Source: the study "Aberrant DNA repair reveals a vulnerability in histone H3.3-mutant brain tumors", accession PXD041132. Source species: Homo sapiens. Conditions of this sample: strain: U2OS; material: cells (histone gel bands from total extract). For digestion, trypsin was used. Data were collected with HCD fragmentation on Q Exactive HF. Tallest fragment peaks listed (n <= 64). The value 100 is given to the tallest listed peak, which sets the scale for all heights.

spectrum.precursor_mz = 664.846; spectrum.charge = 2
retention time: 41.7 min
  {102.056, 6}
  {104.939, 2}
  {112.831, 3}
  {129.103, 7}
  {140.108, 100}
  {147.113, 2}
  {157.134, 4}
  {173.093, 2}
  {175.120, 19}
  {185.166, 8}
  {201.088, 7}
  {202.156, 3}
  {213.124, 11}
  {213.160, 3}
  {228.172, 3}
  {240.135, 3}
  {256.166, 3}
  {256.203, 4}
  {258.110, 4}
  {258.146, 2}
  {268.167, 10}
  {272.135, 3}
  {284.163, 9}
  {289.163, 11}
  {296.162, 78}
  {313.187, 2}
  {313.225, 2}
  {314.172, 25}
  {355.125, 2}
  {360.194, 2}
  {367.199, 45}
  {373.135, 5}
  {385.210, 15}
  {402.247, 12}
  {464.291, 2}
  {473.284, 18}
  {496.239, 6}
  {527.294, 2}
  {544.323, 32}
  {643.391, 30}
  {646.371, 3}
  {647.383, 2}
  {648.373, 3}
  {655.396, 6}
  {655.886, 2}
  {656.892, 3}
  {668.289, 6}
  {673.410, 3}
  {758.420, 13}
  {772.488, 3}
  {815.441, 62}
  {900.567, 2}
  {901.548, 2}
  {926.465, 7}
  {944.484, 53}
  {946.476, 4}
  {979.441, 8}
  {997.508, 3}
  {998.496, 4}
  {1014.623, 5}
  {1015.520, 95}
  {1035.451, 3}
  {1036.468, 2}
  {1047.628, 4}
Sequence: EK(+56.03)AEGDVAALNR
P(correct): 0.90
Alternatives: -
Calculated mass: 1327.6732 Da; Explained intensity: 71%; Bond coverage: 10 of 11; Order not shown by the fragments: E1-K2
Interpreted peaks:
  {102.056, 6} = a1
  {104.939, 2} = unassigned
  {112.831, 3} = unassigned
  {129.103, 7} = unassigned
  {140.108, 100} = unassigned
  {147.113, 2} = unassigned
  {157.134, 4} = unassigned
  {173.093, 2} = AE-CO internal
  {175.120, 19} = y1
  {185.166, 8} = unassigned
  {201.088, 7} = AE internal
  {202.156, 3} = unassigned
  {213.124, 11} = unassigned
  {213.160, 3} = unassigned
  {228.172, 3} = K(+56.03)A-CO internal
  {240.135, 3} = unassigned
  {256.166, 3} = K(+56.03)A internal
  {256.203, 4} = unassigned
  {258.110, 4} = AEG internal
  {258.146, 2} = unassigned
  {268.167, 10} = unassigned
  {272.135, 3} = y2-NH3
  {284.163, 9} = unassigned
  {289.163, 11} = y2
  {296.162, 78} = b2-H2O
  {313.187, 2} = unassigned
  {313.225, 2} = unassigned
  {314.172, 25} = b2
  {355.125, 2} = unassigned
  {360.194, 2} = unassigned
  {367.199, 45} = b3-H2O
  {373.135, 5} = AEGD internal
  {385.210, 15} = b3
  {402.247, 12} = y3
  {464.291, 2} = unassigned
  {473.284, 18} = y4
  {496.239, 6} = b4-H2O
  {527.294, 2} = y5-NH3
  {544.323, 32} = y5
  {643.391, 30} = y6
  {646.371, 3} = unassigned
  {647.383, 2} = unassigned
  {648.373, 3} = unassigned
  {655.396, 6} = unassigned
  {655.886, 2} = unassigned
  {656.892, 3} = unassigned
  {668.289, 6} = b6-H2O
  {673.410, 3} = unassigned
  {758.420, 13} = y7
  {772.488, 3} = unassigned
  {815.441, 62} = y8
  {900.567, 2} = unassigned
  {901.548, 2} = unassigned
  {926.465, 7} = y9-H2O
  {944.484, 53} = y9
  {946.476, 4} = unassigned
  {979.441, 8} = unassigned
  {997.508, 3} = y10-H2O
  {998.496, 4} = y10-NH3
  {1014.623, 5} = unassigned
  {1015.520, 95} = y10
  {1035.451, 3} = unassigned
  {1036.468, 2} = unassigned
  {1047.628, 4} = unassigned